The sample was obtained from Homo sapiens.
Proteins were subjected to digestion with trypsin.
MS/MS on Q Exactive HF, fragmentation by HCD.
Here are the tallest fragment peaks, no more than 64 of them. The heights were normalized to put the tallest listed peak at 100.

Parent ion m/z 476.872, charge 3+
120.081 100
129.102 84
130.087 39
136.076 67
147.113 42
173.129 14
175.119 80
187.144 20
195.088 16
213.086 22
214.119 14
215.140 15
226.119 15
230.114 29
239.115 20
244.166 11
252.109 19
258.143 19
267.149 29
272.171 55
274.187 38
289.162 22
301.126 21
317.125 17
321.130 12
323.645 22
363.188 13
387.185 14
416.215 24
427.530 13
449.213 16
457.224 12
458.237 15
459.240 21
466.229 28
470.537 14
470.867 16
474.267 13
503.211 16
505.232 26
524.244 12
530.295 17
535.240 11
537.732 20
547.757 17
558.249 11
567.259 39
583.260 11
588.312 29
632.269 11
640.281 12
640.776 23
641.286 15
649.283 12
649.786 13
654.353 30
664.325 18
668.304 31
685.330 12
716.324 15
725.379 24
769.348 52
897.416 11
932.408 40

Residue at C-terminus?
Arginine, R.

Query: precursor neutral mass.
1427.594 Da, found by subtracting 1.00728 from the m/z and multiplying the difference by 3.

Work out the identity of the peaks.
175.12 y1, 289.16 y2, 505.23 y4, 668.30 y5, 769.35 y6, 932.41 y7, 535.24 y8(2+), 649.28 y11(2+), 583.26 y10-18(2+), 640.28 y11-18(2+), 640.78 y11-17(2+), 470.87 precursor-18(3+), 252.11 internal GGH, 136.08 imm(Y), 649.79 y11(2+)+i

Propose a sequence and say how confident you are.
MNGGHYTYSENR [99%]